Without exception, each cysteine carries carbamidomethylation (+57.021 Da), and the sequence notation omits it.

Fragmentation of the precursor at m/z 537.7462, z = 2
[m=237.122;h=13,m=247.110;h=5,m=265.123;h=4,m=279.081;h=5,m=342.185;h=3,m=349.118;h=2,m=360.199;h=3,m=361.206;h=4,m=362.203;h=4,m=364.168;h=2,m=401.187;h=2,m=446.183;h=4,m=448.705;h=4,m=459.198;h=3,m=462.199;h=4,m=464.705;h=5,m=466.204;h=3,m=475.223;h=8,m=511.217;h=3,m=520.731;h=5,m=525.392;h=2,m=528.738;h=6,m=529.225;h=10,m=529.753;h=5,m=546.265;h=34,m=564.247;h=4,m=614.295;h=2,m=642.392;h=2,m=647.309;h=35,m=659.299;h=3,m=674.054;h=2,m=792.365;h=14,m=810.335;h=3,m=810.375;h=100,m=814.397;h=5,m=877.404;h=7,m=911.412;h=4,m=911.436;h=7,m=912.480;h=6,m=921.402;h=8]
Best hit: YTVSDYNGR
Confidence: fairly confident
Theoretical neutral mass: 1073.4778 Da
Precursor mass error: +0.1 ppm
Matched intensity: 45%
Bond coverage: 2 of 8
Residues the ladder does not order: V3-R9
Ions assigned: 810.375 -> y7, 911.412 -> y8, 265.123 -> b2, 792.365 -> y7-H2O, 247.110 -> b2-H2O, 237.122 -> a2, 528.738 -> precursor-H2O^2, 529.225 -> precursor-NH3^2

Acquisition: Derived from Flavobacterium johnsoniae. Sample details: medium: CYE medium. Proteins were cut into peptides with trypsin. Acquisition was done on timsTOF Pro.